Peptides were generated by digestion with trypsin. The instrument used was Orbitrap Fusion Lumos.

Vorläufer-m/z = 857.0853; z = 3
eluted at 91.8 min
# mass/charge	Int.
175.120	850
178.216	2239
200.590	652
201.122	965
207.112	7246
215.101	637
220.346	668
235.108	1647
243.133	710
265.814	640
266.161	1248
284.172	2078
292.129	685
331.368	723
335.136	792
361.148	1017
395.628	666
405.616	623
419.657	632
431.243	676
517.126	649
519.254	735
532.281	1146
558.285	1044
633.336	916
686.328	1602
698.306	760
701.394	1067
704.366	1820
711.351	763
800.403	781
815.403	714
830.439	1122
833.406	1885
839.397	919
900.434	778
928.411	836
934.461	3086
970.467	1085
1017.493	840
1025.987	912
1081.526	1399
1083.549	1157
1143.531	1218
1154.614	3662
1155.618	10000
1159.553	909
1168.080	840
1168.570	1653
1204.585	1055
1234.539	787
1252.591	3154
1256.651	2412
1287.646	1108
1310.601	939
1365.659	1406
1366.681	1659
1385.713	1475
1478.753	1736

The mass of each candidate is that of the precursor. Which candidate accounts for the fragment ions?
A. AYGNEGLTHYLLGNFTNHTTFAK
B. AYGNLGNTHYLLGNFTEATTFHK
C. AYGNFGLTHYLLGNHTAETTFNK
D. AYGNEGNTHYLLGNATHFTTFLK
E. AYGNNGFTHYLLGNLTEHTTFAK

B, which is AYGNLGNTHYLLGNFTEATTFHK.

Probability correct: 0.99
Fragment annotation: 207.112 = a2, 235.108 = b2, 266.161 = y2-H2O, 284.172 = y2, 292.129 = b3, 335.136 = YGN internal, 431.243 = y3, 519.254 = b5, 532.281 = y4, 633.336 = y5, 704.366 = y6, 815.403 = y7-H2O, 833.406 = y7, 900.434 = a9, 928.411 = b9, 934.461 = y8, 1017.493 = y18-NH3(2+), 1025.987 = y18(2+), 1081.526 = y9, 1143.531 = b21(2+), 1159.553 = y21-NH3(2+), 1168.080 = y21(2+), 1204.585 = b11, 1252.591 = y11, 1365.659 = y12, 1478.753 = y13